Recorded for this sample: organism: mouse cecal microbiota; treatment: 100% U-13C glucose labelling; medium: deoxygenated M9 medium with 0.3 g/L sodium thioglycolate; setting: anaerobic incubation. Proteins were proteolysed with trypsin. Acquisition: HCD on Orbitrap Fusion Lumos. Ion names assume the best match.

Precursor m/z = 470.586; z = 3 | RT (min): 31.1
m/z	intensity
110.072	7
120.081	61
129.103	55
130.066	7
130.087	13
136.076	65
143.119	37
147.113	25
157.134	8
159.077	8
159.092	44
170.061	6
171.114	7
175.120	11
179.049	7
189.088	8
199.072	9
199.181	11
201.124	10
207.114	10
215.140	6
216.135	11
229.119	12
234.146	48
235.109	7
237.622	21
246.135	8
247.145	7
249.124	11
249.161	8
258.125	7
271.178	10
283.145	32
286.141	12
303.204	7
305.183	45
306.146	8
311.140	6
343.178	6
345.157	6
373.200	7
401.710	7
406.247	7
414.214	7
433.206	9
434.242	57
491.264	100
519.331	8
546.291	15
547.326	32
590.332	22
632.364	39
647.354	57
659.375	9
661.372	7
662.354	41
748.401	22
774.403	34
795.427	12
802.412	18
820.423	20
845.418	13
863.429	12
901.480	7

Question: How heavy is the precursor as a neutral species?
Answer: Neutral mass = 3 × (m/z − 1.00728) = 1408.736 Da.

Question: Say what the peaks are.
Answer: 129.103 y1-H2O, 130.087 y1-NH3, 136.076 immonium Y, 147.113 y1, 159.077 internal TG, 159.092 immonium W, 201.124 internal LD-CO, 207.114 internal AY-CO, 216.135 y2-H2O, 229.119 internal LD, 234.146 y2, 235.109 internal AY, 237.622 y4-NH3++, 246.135 y4++, 258.125 internal WA, 271.178 b3, 305.183 y3, 306.146 internal AAY, 343.178 internal GVW, 345.157 internal WAS, 373.200 b7-H2O++, 401.710 b8-H2O++, 406.247 a4, 414.214 internal GVWA, 434.242 b4, 491.264 y4, 519.331 a5, 547.326 b5, 590.332 y5, 647.354 y6, 662.354 b6, 748.401 y7, 802.412 b8-H2O, 820.423 b8, 845.418 y8-H2O, 863.429 y8, 901.480 b9-H2O

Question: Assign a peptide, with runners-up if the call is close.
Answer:
1. KAAYLDTGVWASK	near certain

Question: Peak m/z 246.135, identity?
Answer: It is y4++ at m/z 246.135: the last 4 residues (WASK), charge 2+.

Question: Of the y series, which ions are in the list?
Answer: y1, y2, y3, y4, y5, y6, y7 and y8.

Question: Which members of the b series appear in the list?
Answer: b3, b4, b5, b6 and b8.

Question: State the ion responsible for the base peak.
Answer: The ion y4 gives the peak at m/z 491.264; it corresponds to the last 4 residues (WASK), charge 1+.